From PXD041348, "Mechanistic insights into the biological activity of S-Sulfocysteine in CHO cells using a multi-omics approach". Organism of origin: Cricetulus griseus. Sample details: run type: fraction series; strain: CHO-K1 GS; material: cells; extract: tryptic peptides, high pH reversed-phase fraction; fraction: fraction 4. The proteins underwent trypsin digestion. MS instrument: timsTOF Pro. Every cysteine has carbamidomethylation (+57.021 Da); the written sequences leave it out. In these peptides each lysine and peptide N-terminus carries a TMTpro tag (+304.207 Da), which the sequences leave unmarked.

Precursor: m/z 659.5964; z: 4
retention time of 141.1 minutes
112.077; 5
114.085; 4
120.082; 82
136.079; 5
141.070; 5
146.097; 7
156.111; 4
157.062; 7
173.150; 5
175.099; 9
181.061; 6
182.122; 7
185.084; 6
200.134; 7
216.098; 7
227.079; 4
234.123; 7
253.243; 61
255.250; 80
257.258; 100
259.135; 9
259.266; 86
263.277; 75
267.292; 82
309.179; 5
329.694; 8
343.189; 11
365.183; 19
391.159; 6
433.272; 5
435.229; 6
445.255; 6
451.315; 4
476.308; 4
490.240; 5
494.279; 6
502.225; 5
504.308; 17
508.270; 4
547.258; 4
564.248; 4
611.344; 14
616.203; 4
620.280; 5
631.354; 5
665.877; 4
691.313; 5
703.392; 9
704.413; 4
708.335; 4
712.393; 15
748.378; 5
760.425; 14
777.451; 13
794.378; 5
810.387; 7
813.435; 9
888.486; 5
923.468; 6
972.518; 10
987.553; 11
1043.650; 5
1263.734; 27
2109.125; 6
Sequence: QAQAGQVFENFVQATTCK
Posterior probability: 99%
Next best: none close
PTMs: only the fixed ones | Matched intensity: 19% | Bond coverage: 10 of 17 | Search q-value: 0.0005 | Order not shown by the fragments: Q3-A4, F8-A14
Assigned peaks: {"451.315": "y1 +K", "611.344": "y2 +C", "712.393": "y3 +T", "813.435": "y4 +T", "433.272": "b1 +Q", "504.308": "b2 +A", "703.392": "b4 +QA", "760.425": "b5 +G", "888.486": "b6 +Q", "987.553": "b7 +V", "476.308": "a2", "120.082": "immonium F"}